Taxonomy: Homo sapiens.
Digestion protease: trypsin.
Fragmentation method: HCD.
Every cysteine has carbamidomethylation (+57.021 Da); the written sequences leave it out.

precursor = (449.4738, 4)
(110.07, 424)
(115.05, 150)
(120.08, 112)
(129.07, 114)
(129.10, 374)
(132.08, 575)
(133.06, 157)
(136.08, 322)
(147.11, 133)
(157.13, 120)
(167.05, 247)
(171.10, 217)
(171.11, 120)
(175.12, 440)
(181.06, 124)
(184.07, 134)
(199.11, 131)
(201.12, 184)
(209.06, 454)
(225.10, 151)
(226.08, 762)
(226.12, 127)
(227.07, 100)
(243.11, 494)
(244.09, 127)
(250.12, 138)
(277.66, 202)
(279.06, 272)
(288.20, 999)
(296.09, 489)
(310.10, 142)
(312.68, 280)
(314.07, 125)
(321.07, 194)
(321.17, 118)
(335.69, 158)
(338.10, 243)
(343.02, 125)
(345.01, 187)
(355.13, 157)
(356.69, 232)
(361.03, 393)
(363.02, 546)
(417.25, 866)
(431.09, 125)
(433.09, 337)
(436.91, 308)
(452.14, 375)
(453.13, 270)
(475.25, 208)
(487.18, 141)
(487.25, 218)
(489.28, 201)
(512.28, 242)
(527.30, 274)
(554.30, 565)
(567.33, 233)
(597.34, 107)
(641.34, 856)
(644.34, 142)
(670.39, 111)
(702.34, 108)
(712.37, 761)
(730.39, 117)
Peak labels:
110.07  imm(H)
171.11  int. PT-CO
175.12  y1
199.11  int. PT
225.10  b2-H2O
226.08  b2-NH3
243.11  b2
277.66  y4²⁺
288.20  y2
321.17  y5²⁺
355.13  b3-NH3
356.69  y6²⁺
417.25  y3
436.91  y11³⁺
475.25  y12³⁺
487.18  b4
512.28  y9²⁺
554.30  y4
641.34  y5
712.37  y6
First choice: NQEDQ(+0.98)RPTIASHELR (confidence 70%); N(+0.98)QEDQRPTIASHELR (confidence 15%); NQ(+0.98)EDQRPTIASHELR (confidence 5%)
Source protein: Regulator of G-protein signaling 20 (RGS20, O76081)
Position in protein: 225-239
Protein's organism: Homo sapiens
Observed mass: 1793.866 Da